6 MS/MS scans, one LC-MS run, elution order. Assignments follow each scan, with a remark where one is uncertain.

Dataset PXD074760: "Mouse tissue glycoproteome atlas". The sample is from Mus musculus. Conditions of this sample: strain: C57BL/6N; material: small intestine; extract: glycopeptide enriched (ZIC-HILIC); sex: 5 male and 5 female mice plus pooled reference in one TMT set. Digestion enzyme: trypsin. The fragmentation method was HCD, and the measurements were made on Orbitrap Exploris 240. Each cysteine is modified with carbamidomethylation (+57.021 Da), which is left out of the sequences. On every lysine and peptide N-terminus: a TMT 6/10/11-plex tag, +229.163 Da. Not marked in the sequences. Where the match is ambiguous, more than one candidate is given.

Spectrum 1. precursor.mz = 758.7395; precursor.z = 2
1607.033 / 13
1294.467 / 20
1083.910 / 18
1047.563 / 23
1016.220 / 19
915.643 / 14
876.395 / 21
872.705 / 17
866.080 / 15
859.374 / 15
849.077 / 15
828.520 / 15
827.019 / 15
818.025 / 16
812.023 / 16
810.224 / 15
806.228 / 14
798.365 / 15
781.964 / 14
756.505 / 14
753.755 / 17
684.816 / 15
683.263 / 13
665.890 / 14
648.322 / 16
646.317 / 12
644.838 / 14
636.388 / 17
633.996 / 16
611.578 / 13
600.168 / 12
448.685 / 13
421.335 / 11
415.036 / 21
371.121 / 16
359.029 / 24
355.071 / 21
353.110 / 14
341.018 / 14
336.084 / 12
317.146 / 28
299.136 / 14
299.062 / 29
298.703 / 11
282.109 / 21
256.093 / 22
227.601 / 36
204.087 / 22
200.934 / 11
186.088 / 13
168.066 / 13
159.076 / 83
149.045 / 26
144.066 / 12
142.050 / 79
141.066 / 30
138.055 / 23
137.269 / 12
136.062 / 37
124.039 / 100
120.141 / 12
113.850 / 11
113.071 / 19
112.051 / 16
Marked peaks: none
Candidate: unidentified

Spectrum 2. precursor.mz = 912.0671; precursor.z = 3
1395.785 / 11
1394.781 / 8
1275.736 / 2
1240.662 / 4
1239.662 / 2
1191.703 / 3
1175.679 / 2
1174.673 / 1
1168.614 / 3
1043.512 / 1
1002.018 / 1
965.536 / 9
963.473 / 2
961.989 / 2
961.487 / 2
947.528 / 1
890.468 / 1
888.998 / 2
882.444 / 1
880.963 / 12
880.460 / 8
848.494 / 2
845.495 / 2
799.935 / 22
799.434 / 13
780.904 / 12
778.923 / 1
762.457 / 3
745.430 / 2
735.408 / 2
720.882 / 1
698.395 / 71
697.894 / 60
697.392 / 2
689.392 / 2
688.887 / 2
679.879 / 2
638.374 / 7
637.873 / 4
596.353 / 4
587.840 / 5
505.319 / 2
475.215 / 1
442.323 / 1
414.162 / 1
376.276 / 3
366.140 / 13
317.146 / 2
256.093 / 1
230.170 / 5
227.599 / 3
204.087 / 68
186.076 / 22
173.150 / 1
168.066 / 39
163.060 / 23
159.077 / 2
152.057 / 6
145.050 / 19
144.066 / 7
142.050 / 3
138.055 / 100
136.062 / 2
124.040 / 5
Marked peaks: tag ion 230.170, y(1) 376.276, y(2) 505.319, b(6) 963.473
Candidate: NQDNYVSWSDSEDDDDDEK
Est. probability: 0.40
Other contenders: none of these (confidence 0.60)

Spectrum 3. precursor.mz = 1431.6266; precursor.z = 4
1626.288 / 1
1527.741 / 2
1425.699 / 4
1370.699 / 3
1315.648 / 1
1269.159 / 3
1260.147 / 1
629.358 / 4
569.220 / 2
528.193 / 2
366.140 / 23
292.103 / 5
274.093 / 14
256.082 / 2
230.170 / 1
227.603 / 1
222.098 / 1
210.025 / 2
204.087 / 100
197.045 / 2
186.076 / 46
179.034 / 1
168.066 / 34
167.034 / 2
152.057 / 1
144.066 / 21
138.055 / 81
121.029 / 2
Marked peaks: none
Candidate: unknown

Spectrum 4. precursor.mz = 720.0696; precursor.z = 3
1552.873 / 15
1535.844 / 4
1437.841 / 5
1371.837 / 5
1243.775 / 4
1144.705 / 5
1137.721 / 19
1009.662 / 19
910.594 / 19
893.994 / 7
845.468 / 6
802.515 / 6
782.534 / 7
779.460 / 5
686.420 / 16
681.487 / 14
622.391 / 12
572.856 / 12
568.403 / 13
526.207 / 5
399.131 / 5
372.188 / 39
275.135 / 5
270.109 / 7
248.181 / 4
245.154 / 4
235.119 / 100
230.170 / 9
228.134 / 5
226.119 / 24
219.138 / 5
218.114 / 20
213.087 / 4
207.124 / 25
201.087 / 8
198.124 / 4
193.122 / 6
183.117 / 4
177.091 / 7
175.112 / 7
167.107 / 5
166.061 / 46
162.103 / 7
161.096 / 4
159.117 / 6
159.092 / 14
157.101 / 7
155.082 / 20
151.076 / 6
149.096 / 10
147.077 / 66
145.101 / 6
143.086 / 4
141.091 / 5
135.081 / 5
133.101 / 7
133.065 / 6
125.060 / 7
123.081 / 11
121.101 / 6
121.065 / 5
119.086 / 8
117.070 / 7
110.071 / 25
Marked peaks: none
Candidate: not identified

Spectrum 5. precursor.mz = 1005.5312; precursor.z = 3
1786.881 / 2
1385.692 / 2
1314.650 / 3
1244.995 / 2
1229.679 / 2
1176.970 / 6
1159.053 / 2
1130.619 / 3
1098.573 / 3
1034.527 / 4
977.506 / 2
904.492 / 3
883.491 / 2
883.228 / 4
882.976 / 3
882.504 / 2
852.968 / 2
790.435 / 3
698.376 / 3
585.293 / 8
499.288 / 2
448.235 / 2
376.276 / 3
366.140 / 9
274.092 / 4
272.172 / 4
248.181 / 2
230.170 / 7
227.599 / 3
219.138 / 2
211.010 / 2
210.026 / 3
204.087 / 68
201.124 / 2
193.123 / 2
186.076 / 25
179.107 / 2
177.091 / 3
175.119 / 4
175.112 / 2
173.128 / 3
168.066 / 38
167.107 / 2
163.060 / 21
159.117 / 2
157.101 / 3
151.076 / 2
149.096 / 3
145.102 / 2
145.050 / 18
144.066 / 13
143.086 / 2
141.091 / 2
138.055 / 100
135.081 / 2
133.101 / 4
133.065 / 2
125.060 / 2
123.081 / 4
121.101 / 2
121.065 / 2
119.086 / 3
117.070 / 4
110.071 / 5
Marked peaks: none
Candidate: no reliable match

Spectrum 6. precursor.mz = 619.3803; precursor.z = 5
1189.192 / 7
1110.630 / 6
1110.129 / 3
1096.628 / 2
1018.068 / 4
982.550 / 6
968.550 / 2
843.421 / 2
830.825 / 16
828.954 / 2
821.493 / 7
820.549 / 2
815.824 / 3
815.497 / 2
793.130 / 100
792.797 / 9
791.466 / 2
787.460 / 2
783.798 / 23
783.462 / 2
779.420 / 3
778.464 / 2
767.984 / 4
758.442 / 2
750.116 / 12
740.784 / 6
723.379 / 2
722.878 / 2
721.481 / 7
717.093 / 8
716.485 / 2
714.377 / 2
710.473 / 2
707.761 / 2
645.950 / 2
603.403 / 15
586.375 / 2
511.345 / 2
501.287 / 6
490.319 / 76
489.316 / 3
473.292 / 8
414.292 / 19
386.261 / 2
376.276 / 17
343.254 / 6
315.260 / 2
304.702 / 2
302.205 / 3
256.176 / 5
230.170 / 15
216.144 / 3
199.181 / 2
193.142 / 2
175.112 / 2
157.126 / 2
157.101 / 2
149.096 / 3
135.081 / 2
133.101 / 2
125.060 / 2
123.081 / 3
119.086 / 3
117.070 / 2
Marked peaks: tag ion 230.170, y(3)^2 302.205, a(1) 315.260, b(1) 343.254, y(1) 376.276, b(2) 414.292, y(2)-NH3 473.292, y(2) 490.319, b(3) 511.345, y(3)-NH3 586.375, y(3) 603.403, b(8)^2 645.950, b(9)^2 710.473, y(4) 716.485, b(15)^3 717.093, b(5) 721.481, b(16)^3 750.116, y(15)^3 758.442, b(10)^2 767.984, y(16)^3 791.466, b(17)^3 793.130, b(6) 820.549, y(12)-NH3^2 828.954, b(18)^3 830.825, b(17)^2 1189.192
Candidate: LAPPLVIKEDEIRESVEIINK
Est. probability: 0.99
Monoisotopic mass: 3091.8465 Da | Share of listed intensity explained: 71% | Bonds covered: 14 of 20 | Species: Mus musculus